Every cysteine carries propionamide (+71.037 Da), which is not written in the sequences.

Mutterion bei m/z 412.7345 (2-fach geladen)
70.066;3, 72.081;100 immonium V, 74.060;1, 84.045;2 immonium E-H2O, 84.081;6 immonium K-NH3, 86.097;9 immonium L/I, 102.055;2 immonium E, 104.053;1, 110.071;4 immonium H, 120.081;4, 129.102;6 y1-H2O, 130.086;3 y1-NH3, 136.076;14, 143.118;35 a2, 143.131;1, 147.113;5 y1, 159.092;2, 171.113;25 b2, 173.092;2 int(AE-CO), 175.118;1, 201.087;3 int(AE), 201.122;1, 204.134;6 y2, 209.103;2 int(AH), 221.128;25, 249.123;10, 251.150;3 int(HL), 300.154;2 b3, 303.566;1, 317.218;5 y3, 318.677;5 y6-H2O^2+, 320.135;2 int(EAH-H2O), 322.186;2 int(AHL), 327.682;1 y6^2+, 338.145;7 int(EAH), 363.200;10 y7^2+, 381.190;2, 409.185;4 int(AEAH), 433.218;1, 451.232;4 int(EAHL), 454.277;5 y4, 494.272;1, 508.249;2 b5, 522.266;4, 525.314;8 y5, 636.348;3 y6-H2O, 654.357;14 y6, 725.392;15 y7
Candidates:
  VAEAHLGK [0.99]
Mods: none
Precursor mass error: -0.9 ppm
Matched intensity: 80%
Backbone bonds with an ion: 7 of 7
Residues the ladder does not order: none

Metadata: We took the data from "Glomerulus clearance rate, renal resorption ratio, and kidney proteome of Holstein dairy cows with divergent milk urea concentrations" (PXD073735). The sample comes from Bos taurus. Sample details: strain: German Holstein; material: kidney cortex and medulla; medium: total mixed ration, 15% crude protein. Cleavage enzyme: trypsin. MS instrument: Q Exactive HF.